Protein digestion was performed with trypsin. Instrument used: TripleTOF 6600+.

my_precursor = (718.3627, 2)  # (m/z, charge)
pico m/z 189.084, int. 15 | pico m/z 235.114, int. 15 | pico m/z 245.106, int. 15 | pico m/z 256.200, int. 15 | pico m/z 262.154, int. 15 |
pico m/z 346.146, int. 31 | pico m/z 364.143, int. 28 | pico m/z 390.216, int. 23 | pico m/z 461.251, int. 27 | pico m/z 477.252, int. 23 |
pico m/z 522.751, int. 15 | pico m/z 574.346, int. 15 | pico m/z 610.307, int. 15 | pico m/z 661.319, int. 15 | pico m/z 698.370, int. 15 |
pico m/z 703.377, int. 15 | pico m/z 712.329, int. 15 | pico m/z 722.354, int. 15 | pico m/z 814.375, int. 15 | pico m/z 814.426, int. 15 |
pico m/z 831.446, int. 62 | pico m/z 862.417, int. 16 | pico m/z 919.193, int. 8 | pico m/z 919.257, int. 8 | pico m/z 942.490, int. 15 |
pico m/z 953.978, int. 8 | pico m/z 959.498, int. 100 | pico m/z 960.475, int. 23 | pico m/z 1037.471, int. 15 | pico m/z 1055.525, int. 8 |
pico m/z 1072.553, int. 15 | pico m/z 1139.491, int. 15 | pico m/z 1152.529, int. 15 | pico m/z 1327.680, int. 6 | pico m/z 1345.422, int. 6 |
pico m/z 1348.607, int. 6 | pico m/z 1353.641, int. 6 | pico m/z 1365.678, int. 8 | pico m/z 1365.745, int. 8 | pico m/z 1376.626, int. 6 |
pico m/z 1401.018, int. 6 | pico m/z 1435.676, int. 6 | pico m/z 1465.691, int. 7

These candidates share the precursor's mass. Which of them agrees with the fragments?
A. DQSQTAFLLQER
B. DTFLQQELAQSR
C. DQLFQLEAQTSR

It's B: DTFLQQELAQSR. How many b and y ions match? 0 for A, 6 for B and 1 for C.

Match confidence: 99%
Explained peaks:
mz,ion
959.498,y8+
831.446,y7+
346.146,b3-H2O+
461.251,y4+
390.216,y3+
862.417,b7+
703.377,y6+
189.084,a2+
262.154,y2+
574.346,y5+
814.426,y7-NH3+
942.490,y8-NH3+